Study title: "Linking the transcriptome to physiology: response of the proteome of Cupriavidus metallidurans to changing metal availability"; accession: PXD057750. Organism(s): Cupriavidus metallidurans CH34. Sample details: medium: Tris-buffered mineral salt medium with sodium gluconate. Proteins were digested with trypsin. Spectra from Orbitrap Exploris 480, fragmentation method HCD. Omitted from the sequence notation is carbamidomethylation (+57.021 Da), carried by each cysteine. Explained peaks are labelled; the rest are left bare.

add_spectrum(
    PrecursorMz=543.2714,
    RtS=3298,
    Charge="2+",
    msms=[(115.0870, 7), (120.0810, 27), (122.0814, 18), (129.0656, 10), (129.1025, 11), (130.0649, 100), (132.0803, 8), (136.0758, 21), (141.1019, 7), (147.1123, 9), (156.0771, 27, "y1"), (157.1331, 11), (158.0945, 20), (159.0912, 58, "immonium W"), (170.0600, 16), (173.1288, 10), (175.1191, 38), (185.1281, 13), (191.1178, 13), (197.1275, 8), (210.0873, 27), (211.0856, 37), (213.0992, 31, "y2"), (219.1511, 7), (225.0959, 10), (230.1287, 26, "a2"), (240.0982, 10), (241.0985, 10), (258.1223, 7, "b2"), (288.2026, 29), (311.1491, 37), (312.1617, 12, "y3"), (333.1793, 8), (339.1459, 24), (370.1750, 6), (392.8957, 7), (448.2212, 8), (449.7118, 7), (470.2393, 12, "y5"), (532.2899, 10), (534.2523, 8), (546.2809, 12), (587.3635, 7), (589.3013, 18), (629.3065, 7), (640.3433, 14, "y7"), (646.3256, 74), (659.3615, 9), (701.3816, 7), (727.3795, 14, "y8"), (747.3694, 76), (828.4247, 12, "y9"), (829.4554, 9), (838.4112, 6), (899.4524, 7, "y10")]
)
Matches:
* WATSGLGTVGH, probability 99%
Modified residues: none | Formula: C48H72N14O15 | Calculated mass: 1084.5302 Da | Mass error: -1.8 ppm | Source protein: Extra-cytoplasmic Solute Receptor (bug, Q1LSG4) | Neutral mass: 1084.528 Da